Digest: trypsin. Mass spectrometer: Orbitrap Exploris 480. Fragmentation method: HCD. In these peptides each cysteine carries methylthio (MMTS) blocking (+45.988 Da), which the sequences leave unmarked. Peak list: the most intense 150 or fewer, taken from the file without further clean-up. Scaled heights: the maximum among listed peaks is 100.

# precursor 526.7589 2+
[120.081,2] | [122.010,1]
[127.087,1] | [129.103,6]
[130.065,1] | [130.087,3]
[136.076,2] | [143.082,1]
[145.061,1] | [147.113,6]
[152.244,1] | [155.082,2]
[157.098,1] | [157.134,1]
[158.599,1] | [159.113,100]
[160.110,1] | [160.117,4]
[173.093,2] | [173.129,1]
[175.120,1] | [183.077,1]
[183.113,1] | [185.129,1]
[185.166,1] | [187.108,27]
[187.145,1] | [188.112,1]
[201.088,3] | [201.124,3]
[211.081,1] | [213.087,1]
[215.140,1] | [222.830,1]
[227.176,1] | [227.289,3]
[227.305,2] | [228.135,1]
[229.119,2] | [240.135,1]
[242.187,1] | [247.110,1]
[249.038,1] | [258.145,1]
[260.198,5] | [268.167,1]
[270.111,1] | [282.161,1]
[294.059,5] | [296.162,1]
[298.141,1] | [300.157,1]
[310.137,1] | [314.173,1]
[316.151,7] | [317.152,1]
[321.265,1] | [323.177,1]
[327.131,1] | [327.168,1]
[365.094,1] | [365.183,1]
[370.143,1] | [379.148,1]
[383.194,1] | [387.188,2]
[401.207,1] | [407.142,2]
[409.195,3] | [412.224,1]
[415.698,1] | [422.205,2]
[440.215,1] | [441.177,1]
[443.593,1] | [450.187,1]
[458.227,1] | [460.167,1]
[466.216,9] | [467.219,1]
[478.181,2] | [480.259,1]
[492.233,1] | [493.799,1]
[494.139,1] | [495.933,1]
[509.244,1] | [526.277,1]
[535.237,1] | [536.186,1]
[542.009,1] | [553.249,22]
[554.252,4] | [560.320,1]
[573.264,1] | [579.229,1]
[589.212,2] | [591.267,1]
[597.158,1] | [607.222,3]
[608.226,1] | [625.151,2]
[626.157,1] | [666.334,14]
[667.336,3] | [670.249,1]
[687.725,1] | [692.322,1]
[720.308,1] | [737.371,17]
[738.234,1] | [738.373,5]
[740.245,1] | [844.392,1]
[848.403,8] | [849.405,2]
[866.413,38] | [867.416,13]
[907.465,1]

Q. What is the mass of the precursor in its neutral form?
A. The neutral mass is 1051.503 Da, from (m/z − 1.00728) × 2.

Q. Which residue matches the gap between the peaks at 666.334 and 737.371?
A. Spacing 71.037 -> alanine (A), residue mass 71.037.

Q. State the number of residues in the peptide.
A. The peptide is 10 residues long.

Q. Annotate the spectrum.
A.
147.113 y(1)
260.198 y(2)
409.195 y(3)
466.216 y(4)
553.249 y(5)
666.334 y(6)
737.371 y(7)
866.413 y(8)
187.108 b(2)
316.151 b(3)
387.188 b(4)
129.103 y(1)-H2O
130.087 y(1)-NH3
242.187 y(2)-H2O
535.237 y(5)-H2O
848.403 y(8)-H2O
298.141 b(3)-H2O
159.113 a(2)
145.061 internal SG
157.134 internal AL-CO
173.093 internal EA-CO
173.129 internal LS-CO
183.077 internal EA-H2O
183.113 internal LS-H2O
185.129 internal AL
201.088 internal EA
201.124 internal LS
229.119 internal VE
240.135 internal LSG-H2O
258.145 internal LSG
294.059 internal SGC
296.162 internal EAL-H2O
300.157 internal VEA
314.173 internal EAL
401.207 internal EALS
407.142 internal LSGC
160.117 a(2) 13C
188.112 b(2) 13C
317.152 b(3) 13C
467.219 y(4) 13C
554.252 y(5) 13C
667.336 y(6) 13C
738.373 y(7) 13C
849.405 y(8)-H2O 13C
867.416 y(8) 13C

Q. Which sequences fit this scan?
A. SVEALSGCLK
Conf.: secure

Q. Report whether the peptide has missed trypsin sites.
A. Zero missed sites.

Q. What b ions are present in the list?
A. b2, b3 and b4.